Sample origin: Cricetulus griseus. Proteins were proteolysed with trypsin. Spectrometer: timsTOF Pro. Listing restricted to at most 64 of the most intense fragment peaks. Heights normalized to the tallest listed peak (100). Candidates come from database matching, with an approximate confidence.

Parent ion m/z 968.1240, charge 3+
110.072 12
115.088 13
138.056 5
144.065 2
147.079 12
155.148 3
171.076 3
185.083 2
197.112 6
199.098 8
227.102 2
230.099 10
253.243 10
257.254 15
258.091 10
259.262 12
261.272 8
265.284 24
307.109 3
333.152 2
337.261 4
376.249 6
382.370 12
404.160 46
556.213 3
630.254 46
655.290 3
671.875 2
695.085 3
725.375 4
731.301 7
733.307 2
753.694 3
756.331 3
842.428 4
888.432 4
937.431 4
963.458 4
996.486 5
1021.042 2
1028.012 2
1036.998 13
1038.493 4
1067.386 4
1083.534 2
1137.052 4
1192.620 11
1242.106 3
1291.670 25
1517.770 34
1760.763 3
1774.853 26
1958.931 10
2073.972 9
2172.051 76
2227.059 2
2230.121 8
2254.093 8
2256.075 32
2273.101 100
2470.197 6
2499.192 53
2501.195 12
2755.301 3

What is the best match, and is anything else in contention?
1. [+304.2071]-APEPC[+57.0215]HPVVPEPC[+57.0215]PSNVTPEPC[+57.0215]Q (prob. 0.99)

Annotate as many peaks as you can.
147.08: y1, 307.11: y2, 404.16: y3, 630.25: y5, 731.30: y6, 376.25: b1, 996.49: b6, 1192.62: b8, 1291.67: b9, 1517.77: b11, 1774.85: b13, 1958.93: b15, 1037.00: b16^2+, 2172.05: b17, 2273.10: b18, 1137.05: b18^2+, 2499.19: b20, 2256.08: b18-NH3, 227.10: int. PE, 258.09: int. PC[+57.0215], 556.21: int. PC[+57.0215]PSN, 655.29: int. PC[+57.0215]PSNV, 110.07: imm H